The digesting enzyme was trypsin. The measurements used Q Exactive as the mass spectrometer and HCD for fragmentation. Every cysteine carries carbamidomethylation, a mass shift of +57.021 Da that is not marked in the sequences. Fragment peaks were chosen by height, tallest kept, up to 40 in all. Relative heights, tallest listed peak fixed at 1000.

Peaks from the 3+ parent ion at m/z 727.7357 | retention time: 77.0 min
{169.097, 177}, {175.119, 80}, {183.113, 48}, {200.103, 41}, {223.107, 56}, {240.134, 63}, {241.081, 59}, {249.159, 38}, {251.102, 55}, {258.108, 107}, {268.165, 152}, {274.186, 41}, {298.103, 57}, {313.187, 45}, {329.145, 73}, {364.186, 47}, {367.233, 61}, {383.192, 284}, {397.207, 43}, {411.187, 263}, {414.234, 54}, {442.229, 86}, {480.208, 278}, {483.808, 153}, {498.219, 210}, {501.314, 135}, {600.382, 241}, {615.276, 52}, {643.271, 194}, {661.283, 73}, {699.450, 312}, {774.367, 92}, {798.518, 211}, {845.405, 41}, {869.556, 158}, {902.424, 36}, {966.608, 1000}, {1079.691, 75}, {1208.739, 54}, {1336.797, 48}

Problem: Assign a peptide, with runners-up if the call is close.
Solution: (pyro)-QEGLSYLAGAELPAVVVNIVR
Match probability: 99%
Other candidates: none found

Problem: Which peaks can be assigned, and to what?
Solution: y1 +R (175.119) | y2 +V (274.186) | y4 +NI (501.314) | y5 +V (600.382) | y6 +V (699.450) | y7 +V (798.518) | y8 +A (869.556) | y9 +P (966.608) | y9++ (483.808) | y10 +L (1079.691) | y11 +E (1208.739) | y13 +GA (1336.797) | b2 +(pyro)-QE (241.081) | b3 +G (298.103) | b4 +L (411.187) | b5 +S (498.219) | b6 +Y (661.283) | b7 +L (774.367) | b8 +A (845.405) | b9 +G (902.424) | b5-H2O (480.208) | b6-H2O (643.271) | a4 (383.192) | int PA (169.097) | int AGA (200.103) | int SY-CO (223.107) | int SY (251.102) | int GAE (258.108) | int PAV (268.165) | int VVN (313.187) | int AGAE (329.145) | int LSY (364.186) | int PAVV (367.233)

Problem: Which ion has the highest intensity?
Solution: m/z 966.608 is assigned as y9, that is, the last 9 residues (PAVVVNIVR), charge 1+.

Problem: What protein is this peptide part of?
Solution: Pyruvate flavodoxin/ferredoxin oxidoreductase domain protein (Cthe_0866, A3DDS1, Acetivibrio thermocellus), residues 81 to 101.

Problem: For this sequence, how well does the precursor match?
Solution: The calculated m/z equals 727.7353; accordingly, the error equals +0.5 ppm.